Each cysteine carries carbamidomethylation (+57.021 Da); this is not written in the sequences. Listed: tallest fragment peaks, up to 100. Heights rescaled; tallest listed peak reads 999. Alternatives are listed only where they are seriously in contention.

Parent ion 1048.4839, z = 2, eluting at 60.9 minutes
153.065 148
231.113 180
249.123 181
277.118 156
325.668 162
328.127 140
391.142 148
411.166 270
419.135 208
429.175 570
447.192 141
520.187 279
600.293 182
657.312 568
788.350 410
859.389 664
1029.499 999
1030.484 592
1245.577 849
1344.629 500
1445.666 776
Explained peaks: y5+ at 600.293, y6+ +G at 657.312, y7+ +M at 788.350, y8+ +A at 859.389, y10+ +GI at 1029.499, y12+ +TD at 1245.577, y13+ +V at 1344.629, y14+ +T at 1445.666, b2+ +EF at 277.118, b3-H2O+ at 419.135, b4-H2O+ at 520.187, a2+ at 249.123
Best hit: EFCTITVTDGIAMGHQGMK
ID confidence: 0.99
Elemental formula: C88H142N24O29S3; Theoretical neutral mass: 2094.9537 Da; Bond coverage: 9 of 18; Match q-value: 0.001; Order taken from the database: E1-F2, C3-I5, T8-D9, G10-I11, H15-K19

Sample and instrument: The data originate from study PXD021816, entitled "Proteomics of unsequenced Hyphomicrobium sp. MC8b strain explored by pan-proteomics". The sample was prepared from Hyphomicrobium sp. MC8b. Experimental condition: strain: MC8b; material: cells; medium: mineral minimal medium; time: exponential phase; genome: PRJEB40967. The protease used was trypsin. Spectra were acquired on Q Exactive HF.